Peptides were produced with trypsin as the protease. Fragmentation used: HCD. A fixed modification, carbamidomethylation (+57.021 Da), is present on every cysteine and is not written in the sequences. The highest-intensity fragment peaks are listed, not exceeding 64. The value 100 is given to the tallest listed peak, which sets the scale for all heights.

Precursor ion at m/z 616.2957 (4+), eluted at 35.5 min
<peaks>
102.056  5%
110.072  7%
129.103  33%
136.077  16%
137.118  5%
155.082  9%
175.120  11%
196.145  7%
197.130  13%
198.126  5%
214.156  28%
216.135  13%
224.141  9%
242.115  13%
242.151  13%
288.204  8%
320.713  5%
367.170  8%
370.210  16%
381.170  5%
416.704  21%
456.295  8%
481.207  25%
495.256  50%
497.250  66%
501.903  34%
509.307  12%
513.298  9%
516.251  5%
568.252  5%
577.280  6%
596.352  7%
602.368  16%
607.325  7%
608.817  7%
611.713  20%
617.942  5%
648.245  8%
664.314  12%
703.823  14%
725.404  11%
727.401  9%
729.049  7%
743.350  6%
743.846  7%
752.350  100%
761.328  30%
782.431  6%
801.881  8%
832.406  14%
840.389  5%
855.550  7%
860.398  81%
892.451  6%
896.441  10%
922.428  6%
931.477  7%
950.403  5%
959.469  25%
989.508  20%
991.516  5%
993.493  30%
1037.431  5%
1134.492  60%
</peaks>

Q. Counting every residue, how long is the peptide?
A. A total of 22 residues.

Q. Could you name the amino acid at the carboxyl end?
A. Arginine, symbol R.

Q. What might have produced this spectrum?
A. SECRDLVVPGSKPSGNDSCELR
Estimated confidence: confident, 99%

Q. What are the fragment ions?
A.
y1 175.12
y2 288.20
y4 577.28
y5 664.31
y8 950.40
y9 1037.43
y10 1134.49
y13++ 703.82
y14++ 752.35
y14+++ 501.90
y15++ 801.88
b5 648.25
b6 761.33
b6++ 381.17
b7 860.40
b8 959.47
y14-H2O++ 743.35
y14-NH3++ 743.85
a7 832.41
a8 931.48
int(PG) 155.08
int(VP) 197.13
int(SK-H2O) 198.13
int(SK) 216.14
int(PGS) 242.12
int(PGSK) 370.21
E immonium 102.06

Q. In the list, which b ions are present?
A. b5, b6, b7 and b8.